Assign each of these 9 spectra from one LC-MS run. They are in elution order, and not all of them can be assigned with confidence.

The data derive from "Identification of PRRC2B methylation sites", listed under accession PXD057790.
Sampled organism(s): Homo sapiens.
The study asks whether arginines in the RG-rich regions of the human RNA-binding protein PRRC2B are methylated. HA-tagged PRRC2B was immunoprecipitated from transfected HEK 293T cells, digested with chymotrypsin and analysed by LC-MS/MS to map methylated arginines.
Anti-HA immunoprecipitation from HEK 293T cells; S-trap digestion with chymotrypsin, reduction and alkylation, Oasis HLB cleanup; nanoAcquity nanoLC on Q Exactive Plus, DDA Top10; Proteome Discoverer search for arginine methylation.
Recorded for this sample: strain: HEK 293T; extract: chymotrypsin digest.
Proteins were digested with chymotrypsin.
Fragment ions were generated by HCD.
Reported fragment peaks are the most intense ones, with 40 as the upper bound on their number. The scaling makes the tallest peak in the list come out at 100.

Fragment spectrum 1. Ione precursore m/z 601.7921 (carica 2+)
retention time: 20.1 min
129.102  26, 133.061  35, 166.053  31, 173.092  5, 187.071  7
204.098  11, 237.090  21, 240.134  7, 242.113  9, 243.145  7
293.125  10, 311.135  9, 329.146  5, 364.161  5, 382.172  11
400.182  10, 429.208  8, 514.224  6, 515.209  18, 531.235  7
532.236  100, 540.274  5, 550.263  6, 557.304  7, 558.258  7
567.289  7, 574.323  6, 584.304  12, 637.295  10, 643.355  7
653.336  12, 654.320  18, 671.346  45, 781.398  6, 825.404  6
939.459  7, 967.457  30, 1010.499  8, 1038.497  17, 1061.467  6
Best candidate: NKNSNIPGSSAN
P(correct): 0.90
Neutral mass: 1201.570 Da
Termini: one end was not made by the enzyme
Order taken from the database: N1-K2, N3-N5, P7-S10
Assigned peaks:
- y6+, 532.236
- b6+, 671.346
- y1+, 133.061
- y6-NH3+, 515.209
- b6-NH3+, 654.320
- b6-H2O+, 653.336
- y2+, 204.098
- PGSSA internal, 400.182
- PGS internal, 242.113
- NSNI internal, 429.208
- b5+, 558.258
- a6+, 643.355
- b2+, 243.145
- y2-NH3+, 187.071
- y6-H2O+, 514.224
- PGSS internal, 329.146

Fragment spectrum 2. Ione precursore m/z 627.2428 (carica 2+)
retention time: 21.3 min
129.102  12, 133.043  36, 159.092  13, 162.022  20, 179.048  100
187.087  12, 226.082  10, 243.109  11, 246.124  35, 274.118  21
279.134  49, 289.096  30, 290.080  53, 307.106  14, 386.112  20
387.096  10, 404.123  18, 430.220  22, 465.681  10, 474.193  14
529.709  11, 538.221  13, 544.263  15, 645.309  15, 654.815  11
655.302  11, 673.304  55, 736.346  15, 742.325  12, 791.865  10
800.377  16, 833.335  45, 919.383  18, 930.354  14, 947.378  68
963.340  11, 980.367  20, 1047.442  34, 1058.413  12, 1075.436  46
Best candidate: SWRNEC[Carbamidomethyl]NQC[Carbamidomethyl]
P(correct): 0.99
Neutral mass: 1252.471 Da
Termini: one end was not made by the enzyme
Order taken from the database: S1-W2
Assigned peaks:
- y1+, 179.048
- b7+, 947.378
- b5+, 673.304
- y2-NH3+, 290.080
- b8+, 1075.436
- b6+, 833.335
- imm. C(cam), 133.043
- a2+, 246.124
- a8+, 1047.442
- y2-H2O+, 289.096
- b3+, 430.220
- b2+, 274.118
- y7+, 980.367
- a7+, 919.383
- y3-NH3+, 404.123
- b4+, 544.263
- a5+, 645.309
- b7-NH3+, 930.354
- y2+, 307.106
- b7++, 474.193
- imm. W, 159.092
- b8++, 538.221
- b8-NH3+, 1058.413
- y7-NH3+, 963.340
- b8-NH3++, 529.709
- NQ internal, 243.109
- b7-NH3++, 465.681

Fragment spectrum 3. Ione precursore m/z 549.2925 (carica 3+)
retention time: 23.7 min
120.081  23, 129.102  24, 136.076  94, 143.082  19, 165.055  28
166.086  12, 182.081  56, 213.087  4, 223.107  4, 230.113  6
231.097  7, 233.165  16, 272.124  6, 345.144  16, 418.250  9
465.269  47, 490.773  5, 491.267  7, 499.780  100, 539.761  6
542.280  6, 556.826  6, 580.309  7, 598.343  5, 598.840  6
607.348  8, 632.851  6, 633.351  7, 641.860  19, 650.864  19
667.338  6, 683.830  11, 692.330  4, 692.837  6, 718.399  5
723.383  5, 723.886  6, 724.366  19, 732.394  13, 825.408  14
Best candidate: KGIKKGGVTENTSYY as its M+1 isotope
P(correct): 0.90
Neutral mass: 1644.856 Da (M+1 peak)
Order taken from the database: K1-N11
Assigned peaks:
- imm. Y, 136.076
- y1+, 182.081
- b13++, 650.864
- b13-H2O++, 641.860
- y2+, 345.144
- b14++, 732.394
- b12++, 607.348
- b11++, 556.826
- b14-NH3++, 723.886
- b12-NH3++, 598.840
- b12-H2O++, 598.343

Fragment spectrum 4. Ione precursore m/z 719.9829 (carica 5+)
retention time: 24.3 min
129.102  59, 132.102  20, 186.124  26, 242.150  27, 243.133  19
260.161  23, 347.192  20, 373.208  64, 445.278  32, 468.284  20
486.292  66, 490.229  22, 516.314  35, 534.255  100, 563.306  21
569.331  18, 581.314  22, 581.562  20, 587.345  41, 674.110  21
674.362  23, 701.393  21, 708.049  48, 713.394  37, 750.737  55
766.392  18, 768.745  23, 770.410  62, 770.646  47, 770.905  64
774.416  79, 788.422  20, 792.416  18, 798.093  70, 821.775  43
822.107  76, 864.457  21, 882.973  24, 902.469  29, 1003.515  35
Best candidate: KAAENKKKEAGGGGVGGPGAKSAAQAAAQTNSNAAGKQL as its M+2 isotope
P(correct): 0.90
Neutral mass: 3594.878 Da (M+2 peak)
Order taken from the database: K1-V15, P18-A20, K21-A24, G36-K37
Assigned peaks:
- b26+++, 774.416
- b28+++ M+1, 822.107
- b27+++, 798.093
- b17++ M+1, 770.905
- b17++, 770.410
- b25+++, 750.737
- b24+++, 708.049
- b28+++, 821.775
- y6+, 587.345
- b15++, 713.394
- y10+, 1003.515
- y5+, 516.314
- y4+, 445.278
- y9+, 902.469
- y2-H2O+, 242.150
- GK internal, 186.124
- b20++, 882.973
- y2+, 260.161
- b29+++, 864.457
- y7+, 701.393
- y1+, 132.102
- y8+, 788.422
- y2-NH3+, 243.133

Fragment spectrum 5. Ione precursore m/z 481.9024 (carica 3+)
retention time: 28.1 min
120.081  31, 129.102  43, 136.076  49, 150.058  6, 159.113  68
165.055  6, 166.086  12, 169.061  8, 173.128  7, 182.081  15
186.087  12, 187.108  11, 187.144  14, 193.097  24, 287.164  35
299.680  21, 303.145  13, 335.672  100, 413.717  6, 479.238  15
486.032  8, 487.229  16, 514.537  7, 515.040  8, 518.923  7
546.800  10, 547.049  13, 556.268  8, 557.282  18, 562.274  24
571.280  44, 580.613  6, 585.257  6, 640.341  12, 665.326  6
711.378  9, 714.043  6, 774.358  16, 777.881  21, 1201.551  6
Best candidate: GGRQRN[Deamidated]GVMPSHF
P(correct): 0.98
Neutral mass: 1442.685 Da
Order taken from the database: R3-N6, G7-V8, P10-S11
Assigned peaks:
- b6++, 335.672
- b11++, 571.280
- imm. F, 120.081
- b11-H2O++, 562.274
- y4+, 487.229
- y7+, 774.358
- b9++, 479.238
- y2+, 303.145
- y1+, 166.086
- b8++, 413.717
- y11++, 665.326

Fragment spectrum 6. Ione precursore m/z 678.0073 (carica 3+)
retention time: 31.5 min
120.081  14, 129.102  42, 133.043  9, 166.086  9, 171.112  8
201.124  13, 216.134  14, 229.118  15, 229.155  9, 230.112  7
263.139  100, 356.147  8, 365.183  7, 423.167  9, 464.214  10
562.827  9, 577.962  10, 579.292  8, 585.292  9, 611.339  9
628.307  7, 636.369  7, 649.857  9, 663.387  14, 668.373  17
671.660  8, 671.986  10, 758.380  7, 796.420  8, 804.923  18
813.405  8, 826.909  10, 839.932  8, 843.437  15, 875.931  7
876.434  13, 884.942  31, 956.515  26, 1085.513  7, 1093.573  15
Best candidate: TTEGRNALIHKSSVNC[Carbamidomethyl]PF as its M+1 isotope
P(correct): 0.90
Neutral mass: 2031.000 Da (M+1 peak)
Order taken from the database: T1-L8, S12-N15
Assigned peaks:
- y2+, 263.139
- b16++, 884.942
- b9+, 956.515
- b15++, 804.923
- b10+, 1093.573
- b8+, 843.437
- imm. F, 120.081
- KS internal, 216.134
- b16-NH3++, 876.434
- y1+, 166.086
- imm. C(cam), 133.043
- y3+, 423.167
- b11++, 611.339
- b16-H2O++, 875.931

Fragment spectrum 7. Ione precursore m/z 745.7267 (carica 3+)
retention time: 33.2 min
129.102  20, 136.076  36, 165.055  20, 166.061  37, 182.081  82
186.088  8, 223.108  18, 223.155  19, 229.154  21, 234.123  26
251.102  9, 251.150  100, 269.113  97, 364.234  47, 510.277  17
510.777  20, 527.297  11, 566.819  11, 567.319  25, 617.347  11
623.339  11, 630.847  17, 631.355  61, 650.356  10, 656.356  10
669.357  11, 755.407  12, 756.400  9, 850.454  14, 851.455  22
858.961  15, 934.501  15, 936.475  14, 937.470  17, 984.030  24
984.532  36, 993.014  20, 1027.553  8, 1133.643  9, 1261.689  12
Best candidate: IHIYLDKETGKPKGDATVSY
P(correct): 0.90
Neutral mass: 2234.158 Da
Termini: one end was not made by the enzyme
Order taken from the database: I1-H2, L5-D6, K7-K11, P12-T17
Assigned peaks:
- b2+, 251.150
- y2+, 269.113
- y1+, 182.081
- b3+, 364.234
- b18++ M+1, 984.532
- imm. Y, 136.076
- b18++, 984.030
- y18++, 993.014
- a2+, 223.155
- y9+, 937.470
- b17++, 934.501
- y17++, 936.475
- b6+, 755.407
- b4+, 527.297
- y2-H2O+, 251.102
- b19++, 1027.553

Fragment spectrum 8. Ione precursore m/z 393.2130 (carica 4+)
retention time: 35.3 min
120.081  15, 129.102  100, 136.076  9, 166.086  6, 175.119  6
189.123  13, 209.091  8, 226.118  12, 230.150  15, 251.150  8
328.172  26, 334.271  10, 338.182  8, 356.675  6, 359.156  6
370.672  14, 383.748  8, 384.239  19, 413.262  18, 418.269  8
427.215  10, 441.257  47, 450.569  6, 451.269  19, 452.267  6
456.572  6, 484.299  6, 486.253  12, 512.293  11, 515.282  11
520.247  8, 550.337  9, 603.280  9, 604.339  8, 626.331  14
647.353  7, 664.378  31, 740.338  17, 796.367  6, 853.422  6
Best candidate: IDKDMIHIADTKVA
P(correct): 0.85
Neutral mass: 1568.823 Da
Termini: one end was not made by the enzyme
Order taken from the database: D2-M5, I6-H7, I8-D10, T11-K12, V13-A14
Assigned peaks:
- y2+, 189.123
- y13+++, 486.253
- y5-H2O+, 515.282
- b7++, 427.215
- b5+, 603.280
- y4+, 418.269
- b7+, 853.422

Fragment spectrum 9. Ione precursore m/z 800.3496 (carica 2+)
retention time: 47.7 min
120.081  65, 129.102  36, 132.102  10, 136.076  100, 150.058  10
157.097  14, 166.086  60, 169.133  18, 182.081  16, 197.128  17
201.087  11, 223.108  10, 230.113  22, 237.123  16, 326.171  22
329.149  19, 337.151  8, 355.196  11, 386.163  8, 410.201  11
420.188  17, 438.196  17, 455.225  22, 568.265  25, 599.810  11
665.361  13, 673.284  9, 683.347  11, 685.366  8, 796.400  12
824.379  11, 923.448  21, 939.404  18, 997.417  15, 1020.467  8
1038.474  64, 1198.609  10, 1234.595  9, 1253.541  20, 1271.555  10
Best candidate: AAGADPNLGDDFSSVY as its M+1 isotope
P(correct): 0.60
Neutral mass: 1598.685 Da (M+1 peak)
Assigned peaks:
- imm. Y, 136.076
- imm. F, 120.081
- y1+, 182.081
- b11+, 997.417
- b5+, 386.163